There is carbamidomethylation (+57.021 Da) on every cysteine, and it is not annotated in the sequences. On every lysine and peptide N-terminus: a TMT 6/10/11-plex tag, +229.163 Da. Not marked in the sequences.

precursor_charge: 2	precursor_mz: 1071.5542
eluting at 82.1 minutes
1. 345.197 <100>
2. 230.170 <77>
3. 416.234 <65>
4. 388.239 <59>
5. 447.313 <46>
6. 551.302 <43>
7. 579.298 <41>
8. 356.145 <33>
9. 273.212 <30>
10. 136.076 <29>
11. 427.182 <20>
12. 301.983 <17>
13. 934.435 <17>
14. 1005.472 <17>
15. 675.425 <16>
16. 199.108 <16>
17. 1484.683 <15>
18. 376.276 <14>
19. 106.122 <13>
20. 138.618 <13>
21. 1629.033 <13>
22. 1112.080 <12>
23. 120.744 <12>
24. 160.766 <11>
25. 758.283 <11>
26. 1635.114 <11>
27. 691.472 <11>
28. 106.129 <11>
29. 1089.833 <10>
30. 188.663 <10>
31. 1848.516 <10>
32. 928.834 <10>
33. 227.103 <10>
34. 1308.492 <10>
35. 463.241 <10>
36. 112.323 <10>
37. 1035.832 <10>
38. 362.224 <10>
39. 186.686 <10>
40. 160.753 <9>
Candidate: DAYPEEAYIADLDAK
How sure: very strong, 99%
Alternatives: -
PTMs: only the fixed ones; Calculated mass: 2141.0934 Da; Precursor error: +0.2 ppm; Intensity explained: 68%; Backbone bonds with an ion: 8 of 14; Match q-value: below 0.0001; Precursor neutral mass: 2141.094 Da; Order not shown by the fragments: P4-E6, Y8-D11, L12-D13
Labelled peaks:
376.276,y1
447.313,y2
675.425,y4
345.197,b1
416.234,b2
579.298,b3
934.435,b6
1005.472,b7
388.239,a2
551.302,a3
199.108,internal-PE-CO
227.103,internal-PE
356.145,internal-PEE
427.182,internal-PEEA
136.076,imm. Y
230.170,tag ion

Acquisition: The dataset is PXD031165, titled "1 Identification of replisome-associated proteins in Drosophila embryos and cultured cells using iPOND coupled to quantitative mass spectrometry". This one is from Drosophila melanogaster. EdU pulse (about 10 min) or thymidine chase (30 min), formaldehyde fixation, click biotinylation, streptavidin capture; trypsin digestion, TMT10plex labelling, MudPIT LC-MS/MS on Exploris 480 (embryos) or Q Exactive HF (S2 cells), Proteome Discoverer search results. Conditions of this sample: material: whole embryos; time: 3-5 h after egg laying (post-MZT); extract: iPOND streptavidin pull-down of EdU-labelled nascent chromatin; multiplexed conditions: EdU pulse and thymidine chase replicates. The digesting enzyme was trypsin. Peptide fragmentation: HCD.